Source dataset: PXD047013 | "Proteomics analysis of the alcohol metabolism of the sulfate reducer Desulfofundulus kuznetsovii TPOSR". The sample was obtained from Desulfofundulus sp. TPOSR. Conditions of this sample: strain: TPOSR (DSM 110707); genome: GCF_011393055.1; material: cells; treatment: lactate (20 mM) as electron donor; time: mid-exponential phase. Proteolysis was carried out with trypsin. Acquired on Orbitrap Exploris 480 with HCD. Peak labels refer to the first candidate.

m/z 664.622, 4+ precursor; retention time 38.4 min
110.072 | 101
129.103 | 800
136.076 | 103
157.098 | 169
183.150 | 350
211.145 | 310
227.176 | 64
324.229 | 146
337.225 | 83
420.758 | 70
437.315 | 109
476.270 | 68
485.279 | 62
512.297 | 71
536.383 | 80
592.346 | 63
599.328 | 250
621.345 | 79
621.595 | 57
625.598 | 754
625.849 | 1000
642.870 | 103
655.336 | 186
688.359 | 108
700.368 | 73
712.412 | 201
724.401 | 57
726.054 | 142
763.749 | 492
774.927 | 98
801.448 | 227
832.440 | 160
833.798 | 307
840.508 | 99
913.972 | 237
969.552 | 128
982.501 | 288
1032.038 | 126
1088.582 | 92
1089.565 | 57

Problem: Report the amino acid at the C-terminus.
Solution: Arginine, symbol R.

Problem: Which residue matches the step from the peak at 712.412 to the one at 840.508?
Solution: Taking the difference yields 128.096, in agreement with lysine (K), residue mass 128.095.

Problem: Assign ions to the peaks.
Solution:
| m/z | ion |
|---|---|
| 512.297 | y4 |
| 599.328 | y5 +S |
| 712.412 | y6 +I |
| 840.508 | y7 +K |
| 420.758 | y7²⁺ |
| 969.552 | y8 +E |
| 485.279 | y8²⁺ |
| 592.346 | y10²⁺ +TI |
| 642.870 | y11²⁺ +T |
| 724.401 | y12²⁺ +Y |
| 774.927 | y13²⁺ +T |
| 832.440 | y14²⁺ +D |
| 913.972 | y15²⁺ +Y |
| 982.501 | y16²⁺ +H |
| 655.336 | y16³⁺ |
| 1032.038 | y17²⁺ +V |
| 688.359 | y17³⁺ |
| 1088.582 | y18²⁺ +L |
| 726.054 | y18³⁺ |
| 763.749 | y19³⁺ +I |
| 801.448 | y20³⁺ +L |
| 833.798 | y21³⁺ +P |
| 625.598 | y21⁴⁺ |
| 157.098 | b2 +GV |
| 476.270 | y8-H2O²⁺ |
| 129.103 | a2 |
| 183.150 | internal PL-CO |
| 211.145 | internal PL |
| 227.176 | internal LI |
| 324.229 | internal PLI |
| 437.315 | internal PLIL |
| 536.383 | internal PLILV |
| 110.072 | H immonium |
| 136.076 | Y immonium |
| 625.849 | y21⁴⁺ isotope |

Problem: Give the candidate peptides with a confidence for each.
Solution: {"GVPLILVHYDTYTTIEKISHLSR": 0.99}